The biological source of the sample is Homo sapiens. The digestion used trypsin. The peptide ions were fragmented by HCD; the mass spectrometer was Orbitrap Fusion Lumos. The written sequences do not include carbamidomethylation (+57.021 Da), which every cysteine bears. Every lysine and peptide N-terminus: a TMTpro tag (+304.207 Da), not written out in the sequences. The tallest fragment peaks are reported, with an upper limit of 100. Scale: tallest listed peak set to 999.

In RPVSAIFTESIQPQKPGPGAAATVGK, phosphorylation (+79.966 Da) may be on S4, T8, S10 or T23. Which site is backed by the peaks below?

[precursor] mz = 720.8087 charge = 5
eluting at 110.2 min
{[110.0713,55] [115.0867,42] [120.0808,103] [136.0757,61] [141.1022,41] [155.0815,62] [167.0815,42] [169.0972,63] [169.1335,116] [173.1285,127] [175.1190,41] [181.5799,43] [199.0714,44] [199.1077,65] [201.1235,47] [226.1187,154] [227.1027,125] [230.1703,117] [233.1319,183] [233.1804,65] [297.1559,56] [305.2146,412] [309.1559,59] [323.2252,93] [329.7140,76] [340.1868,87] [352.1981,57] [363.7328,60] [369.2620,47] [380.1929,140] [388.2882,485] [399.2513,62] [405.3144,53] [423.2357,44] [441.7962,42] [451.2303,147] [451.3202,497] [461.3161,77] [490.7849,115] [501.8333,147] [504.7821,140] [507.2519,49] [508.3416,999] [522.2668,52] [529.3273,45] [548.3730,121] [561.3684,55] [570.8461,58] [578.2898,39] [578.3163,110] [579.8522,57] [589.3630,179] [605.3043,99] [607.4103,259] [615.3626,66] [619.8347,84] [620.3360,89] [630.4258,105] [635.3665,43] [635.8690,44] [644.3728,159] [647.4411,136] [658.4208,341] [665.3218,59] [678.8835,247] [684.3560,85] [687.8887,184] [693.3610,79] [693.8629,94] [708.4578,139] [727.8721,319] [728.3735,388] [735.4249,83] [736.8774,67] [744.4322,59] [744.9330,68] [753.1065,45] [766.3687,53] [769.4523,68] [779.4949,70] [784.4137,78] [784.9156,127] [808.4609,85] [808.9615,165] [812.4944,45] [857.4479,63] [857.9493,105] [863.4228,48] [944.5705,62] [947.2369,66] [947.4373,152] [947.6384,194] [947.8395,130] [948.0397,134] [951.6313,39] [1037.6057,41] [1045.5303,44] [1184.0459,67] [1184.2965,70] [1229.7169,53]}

Answer: S4 (RPVS(+79.97)AIFTESIQPQKPGPGAAATVGK). ion(s): b6²⁺ at 504.7821 and b7²⁺ at 578.3163 | fits: S4 | does not fit: T8. The signal assigned to b6²⁺ at 504.7821, b7²⁺ at 578.3163 and b9²⁺ at 693.3610 is compatible with S4 and not with S10. The modification must be on S4, not on T23, to fit b6²⁺ at 504.7821, b9²⁺ at 693.3610 and y4 at 708.4578.

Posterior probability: 0.99
What each peak is: 120.0808 is Imm-F, 226.1187 is int. PGA, 297.1559 is int. PGAA, 305.2146 is tag ion, 309.1559 is int. PGPG, 363.7328 is b4-H3PO4²⁺, 380.1929 is int. PGPGA, 399.2513 is b5-H3PO4²⁺, 451.2303 is int. PGPGAA, 451.3202 is y1, 461.3161 is b1, 504.7821 is b6²⁺, 508.3416 is y2, 529.3273 is b7-H3PO4²⁺, 578.3163 is b7²⁺, 579.8522 is b8-H3PO4²⁺, 607.4103 is y3, 615.3626 is y11²⁺, 619.8347 is b8-H2O²⁺, 620.3360 is b8-H2O²⁺+i, 644.3728 is b9-H3PO4²⁺, 658.4208 is int. PQK, 684.3560 is b9-H2O²⁺, 687.8887 is b10-H3PO4²⁺, 693.3610 is b9²⁺, 693.8629 is b9²⁺+i, 708.4578 is y4, 727.8721 is b10-H2O²⁺, 728.3735 is b10-H2O²⁺+i, 736.8774 is b10²⁺, 744.4322 is b11-H3PO4²⁺, 744.9330 is b11-H3PO4²⁺+i, 779.4949 is y5, 784.4137 is b11-H2O²⁺, 784.9156 is b11-H2O²⁺+i, 808.4609 is b12-H3PO4²⁺, 812.4944 is int. PQKPG, 857.4479 is b12²⁺, 857.9493 is b12²⁺+i, 1229.7169 is y11